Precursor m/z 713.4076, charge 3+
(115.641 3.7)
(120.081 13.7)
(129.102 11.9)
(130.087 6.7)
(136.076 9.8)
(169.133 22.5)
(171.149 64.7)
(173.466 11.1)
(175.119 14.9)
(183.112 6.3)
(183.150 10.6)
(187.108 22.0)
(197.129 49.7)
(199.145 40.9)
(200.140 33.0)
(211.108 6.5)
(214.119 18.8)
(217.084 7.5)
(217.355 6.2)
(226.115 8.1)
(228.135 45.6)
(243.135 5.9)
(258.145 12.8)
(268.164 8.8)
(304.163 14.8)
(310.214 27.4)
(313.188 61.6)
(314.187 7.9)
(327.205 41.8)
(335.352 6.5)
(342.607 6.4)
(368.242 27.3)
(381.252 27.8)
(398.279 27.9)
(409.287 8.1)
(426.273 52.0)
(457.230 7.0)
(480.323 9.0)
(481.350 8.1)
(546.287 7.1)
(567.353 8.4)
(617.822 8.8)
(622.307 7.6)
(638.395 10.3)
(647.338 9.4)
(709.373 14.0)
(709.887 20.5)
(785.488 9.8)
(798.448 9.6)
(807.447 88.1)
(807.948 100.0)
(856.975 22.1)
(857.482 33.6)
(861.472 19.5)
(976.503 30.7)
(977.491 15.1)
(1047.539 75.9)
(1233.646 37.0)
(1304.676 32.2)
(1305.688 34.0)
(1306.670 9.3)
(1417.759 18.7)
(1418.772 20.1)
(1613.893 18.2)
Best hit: VVNIVPVIAK[+58.0055]ADTLTLEER (0.75)
Interpreted peaks: internal VP-28 169.133 | a2 171.149 | y1 175.119 | internal VP 197.129 | b2 199.145 | internal NI-28 200.140 | internal VN 214.119 | internal DT 217.084 | internal NI 228.135 | internal LE 243.135 | internal AK[+58.0055] 258.145 | y2 304.163 | internal IVP 310.214 | b3 313.188 | internal VNI 327.205 | internal PVIA 381.252 | a4 398.279 | b4 426.273 | y4 546.287 | internal PVIAK[+58.0055] 567.353 | y5 647.338 | y14-18^2 798.448 | y14^2 807.447 | y14^2 isotope 807.948 | y15^2 856.975 | y15^2 isotope 857.482 | y7 861.472 | y8 976.503 | y9 1047.539 | y10 1233.646 | y11 1304.676 | y11 isotope 1305.688 | y12 1417.759 | y12 isotope 1418.772 | y14 1613.893

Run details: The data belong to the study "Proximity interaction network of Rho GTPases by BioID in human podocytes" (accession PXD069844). Species of origin: Homo sapiens. Conditions of this sample: material: immortalized podocytes, streptavidin pulldown; treatment: BioID bait Cdc42; genotype: wild type. The digestion used trypsin. Data were collected on Orbitrap Fusion.